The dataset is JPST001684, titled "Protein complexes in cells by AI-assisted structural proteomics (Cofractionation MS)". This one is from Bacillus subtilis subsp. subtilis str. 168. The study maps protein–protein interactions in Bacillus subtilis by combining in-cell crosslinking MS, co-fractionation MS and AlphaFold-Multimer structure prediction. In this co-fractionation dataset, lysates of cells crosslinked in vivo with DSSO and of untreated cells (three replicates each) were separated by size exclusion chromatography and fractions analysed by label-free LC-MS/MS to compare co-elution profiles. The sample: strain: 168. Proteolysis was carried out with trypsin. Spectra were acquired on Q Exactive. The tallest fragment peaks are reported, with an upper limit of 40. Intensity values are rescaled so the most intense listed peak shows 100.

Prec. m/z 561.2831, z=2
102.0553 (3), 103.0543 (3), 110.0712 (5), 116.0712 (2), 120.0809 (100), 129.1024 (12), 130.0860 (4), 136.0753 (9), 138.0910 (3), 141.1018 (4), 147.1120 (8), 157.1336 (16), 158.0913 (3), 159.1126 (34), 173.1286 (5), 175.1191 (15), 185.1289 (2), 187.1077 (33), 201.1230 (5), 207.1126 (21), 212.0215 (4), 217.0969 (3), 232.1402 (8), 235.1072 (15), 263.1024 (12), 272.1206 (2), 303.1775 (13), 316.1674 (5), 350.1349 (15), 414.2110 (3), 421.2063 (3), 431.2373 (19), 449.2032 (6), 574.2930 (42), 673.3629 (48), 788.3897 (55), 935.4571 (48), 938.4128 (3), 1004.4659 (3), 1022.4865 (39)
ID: VSFDVE[+14.0157]QGAR
Conf.: 0.90
Other possibilities: none
Calculated mass: 1120.5513 Da
Bonds covered: 8 of 9
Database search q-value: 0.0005
Source protein: Cold shock protein CspC (cspC, P39158)
Protein's organism: Bacillus subtilis
Observed mass: 1120.552 Da
Order taken from the database: G8-A9
Fragment assignments:
175.1191	y1
303.1775	y3
431.2373	y4
574.2930	y5
673.3629	y6
788.3897	y7
935.4571	y8
1022.4865	y9
187.1077	b2
449.2032	b4
158.0913	y1-NH3
414.2110	y4-NH3
316.1674	b3-H2O
159.1126	a2
421.2063	a4
207.1126	int. SF-CO
217.0969	int. SF-H2O
235.1072	int. SF
263.1024	int. FD
350.1349	int. SFD
120.0809	imm F